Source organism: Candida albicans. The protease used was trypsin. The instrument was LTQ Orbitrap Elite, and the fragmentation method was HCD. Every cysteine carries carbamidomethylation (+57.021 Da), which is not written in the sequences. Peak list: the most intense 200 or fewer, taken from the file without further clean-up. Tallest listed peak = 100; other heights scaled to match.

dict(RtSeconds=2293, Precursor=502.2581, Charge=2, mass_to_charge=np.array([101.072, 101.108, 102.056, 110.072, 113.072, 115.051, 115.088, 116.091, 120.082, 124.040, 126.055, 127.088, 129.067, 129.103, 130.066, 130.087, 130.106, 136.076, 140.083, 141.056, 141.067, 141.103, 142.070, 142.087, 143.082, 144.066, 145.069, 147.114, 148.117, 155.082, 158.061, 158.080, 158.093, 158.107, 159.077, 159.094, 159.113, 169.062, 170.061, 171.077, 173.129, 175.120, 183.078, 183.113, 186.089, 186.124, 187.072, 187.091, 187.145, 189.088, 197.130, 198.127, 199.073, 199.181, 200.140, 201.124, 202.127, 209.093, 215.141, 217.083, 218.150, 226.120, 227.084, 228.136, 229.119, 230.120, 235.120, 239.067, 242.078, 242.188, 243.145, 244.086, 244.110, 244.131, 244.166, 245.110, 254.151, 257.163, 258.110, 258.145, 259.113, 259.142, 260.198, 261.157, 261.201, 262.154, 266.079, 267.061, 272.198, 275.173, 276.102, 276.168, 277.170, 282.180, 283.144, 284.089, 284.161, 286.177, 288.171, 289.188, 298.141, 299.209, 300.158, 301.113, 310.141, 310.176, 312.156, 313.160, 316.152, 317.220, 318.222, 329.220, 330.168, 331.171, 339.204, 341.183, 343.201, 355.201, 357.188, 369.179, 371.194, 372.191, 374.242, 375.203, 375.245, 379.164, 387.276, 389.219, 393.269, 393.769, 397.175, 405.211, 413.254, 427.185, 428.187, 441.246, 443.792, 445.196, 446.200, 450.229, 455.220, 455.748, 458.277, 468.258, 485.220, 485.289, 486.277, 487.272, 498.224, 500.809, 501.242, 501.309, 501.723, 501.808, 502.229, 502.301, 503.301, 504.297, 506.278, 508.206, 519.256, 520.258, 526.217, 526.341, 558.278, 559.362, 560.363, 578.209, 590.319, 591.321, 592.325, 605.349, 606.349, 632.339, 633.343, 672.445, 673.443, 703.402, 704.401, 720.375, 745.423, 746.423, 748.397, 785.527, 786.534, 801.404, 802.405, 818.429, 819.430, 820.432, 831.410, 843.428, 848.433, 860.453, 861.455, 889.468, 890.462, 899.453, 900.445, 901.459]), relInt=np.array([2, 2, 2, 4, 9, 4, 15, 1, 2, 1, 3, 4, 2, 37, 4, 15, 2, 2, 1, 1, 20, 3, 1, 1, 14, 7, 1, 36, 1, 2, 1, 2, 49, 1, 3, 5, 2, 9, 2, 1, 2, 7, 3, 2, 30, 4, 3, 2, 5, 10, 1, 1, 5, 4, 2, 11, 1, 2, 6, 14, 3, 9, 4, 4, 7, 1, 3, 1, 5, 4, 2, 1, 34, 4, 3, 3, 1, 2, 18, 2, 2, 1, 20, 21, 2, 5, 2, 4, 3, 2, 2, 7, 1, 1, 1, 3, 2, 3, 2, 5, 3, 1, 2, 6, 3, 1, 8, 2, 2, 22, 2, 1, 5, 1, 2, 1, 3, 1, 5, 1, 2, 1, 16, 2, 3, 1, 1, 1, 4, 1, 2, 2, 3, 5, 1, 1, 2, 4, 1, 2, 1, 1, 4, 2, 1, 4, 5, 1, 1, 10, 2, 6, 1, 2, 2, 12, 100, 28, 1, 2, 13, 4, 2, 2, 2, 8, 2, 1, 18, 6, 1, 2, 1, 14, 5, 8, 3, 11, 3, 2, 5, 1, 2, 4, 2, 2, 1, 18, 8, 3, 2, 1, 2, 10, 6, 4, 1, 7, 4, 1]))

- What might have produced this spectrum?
  1. NADLSELNK 99%

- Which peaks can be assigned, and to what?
    147.114 y1
  261.157 y2
  374.242 y3
  590.319 y5
  703.402 y6
  818.429 y7
  889.468 y8
  186.089 b2
  301.113 b3
  129.103 y1-H2O
  130.087 y1-NH3
  243.145 y2-H2O
  244.131 y2-NH3
  343.201 y6-H2O++
  801.404 y7-NH3
  169.062 b2-NH3
  284.089 b3-NH3
  397.175 b4-NH3
  158.093 a2
  298.141 int DLS-H2O
  300.158 int ADL
  312.156 int LSE-H2O
  316.152 int DLS
  330.168 int LSE
  445.196 int DLSE
  101.108 imm(K)
  102.056 imm(E)
  130.106 y1-H2O M+1
  148.117 y1 M+1
  187.091 b2 M+1
  313.160 int LSE-H2O M+1
  331.171 int LSE M+1
  375.245 y3 M+1
  446.200 int DLSE M+1
  591.321 y5 M+1
  592.325 y5 M+2
  704.401 y6 M+1
  802.405 y7-NH3 M+1
  819.430 y7 M+1
  820.432 y7 M+2